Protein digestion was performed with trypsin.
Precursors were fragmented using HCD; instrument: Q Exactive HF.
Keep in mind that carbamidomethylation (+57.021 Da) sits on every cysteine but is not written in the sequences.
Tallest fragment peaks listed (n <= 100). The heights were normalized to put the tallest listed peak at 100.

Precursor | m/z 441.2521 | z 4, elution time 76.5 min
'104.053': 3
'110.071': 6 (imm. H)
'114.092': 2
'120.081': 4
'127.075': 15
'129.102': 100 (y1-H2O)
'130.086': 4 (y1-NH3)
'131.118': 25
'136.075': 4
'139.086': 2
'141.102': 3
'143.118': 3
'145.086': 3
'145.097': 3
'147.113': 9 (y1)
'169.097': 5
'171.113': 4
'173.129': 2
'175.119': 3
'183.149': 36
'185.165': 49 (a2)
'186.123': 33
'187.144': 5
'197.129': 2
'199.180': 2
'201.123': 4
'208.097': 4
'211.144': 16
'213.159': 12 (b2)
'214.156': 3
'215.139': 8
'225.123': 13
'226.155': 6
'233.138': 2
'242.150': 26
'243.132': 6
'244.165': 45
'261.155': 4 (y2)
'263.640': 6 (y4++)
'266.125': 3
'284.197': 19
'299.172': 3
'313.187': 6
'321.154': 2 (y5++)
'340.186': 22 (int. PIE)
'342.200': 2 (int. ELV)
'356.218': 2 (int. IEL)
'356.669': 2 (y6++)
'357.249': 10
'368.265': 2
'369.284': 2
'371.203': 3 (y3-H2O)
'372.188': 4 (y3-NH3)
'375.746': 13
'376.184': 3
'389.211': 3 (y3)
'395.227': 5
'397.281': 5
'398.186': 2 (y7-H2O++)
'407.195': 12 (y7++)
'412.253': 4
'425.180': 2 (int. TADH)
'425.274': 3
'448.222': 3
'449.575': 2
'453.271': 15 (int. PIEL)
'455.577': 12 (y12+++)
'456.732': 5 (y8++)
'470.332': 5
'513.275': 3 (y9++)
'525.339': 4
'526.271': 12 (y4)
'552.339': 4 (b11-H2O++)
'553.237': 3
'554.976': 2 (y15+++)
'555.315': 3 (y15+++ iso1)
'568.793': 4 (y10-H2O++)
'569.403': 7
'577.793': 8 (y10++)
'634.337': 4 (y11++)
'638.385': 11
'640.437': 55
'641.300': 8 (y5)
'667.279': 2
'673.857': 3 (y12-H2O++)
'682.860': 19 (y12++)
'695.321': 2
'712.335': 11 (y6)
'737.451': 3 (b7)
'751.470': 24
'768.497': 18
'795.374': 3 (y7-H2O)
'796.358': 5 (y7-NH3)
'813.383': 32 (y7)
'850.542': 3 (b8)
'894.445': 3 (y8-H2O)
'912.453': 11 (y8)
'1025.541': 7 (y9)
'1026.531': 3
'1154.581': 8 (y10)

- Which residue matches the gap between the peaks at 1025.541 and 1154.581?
  The step is 129.040; glutamate (E) has residue mass 129.043 and matches it.

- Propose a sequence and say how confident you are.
  1. VLGKPIELVTADHQNK	confident, 99%

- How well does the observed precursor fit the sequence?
  The m/z calculates to 441.2519, so the error is +0.5 ppm.

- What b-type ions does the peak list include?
  b2, b7 and b8.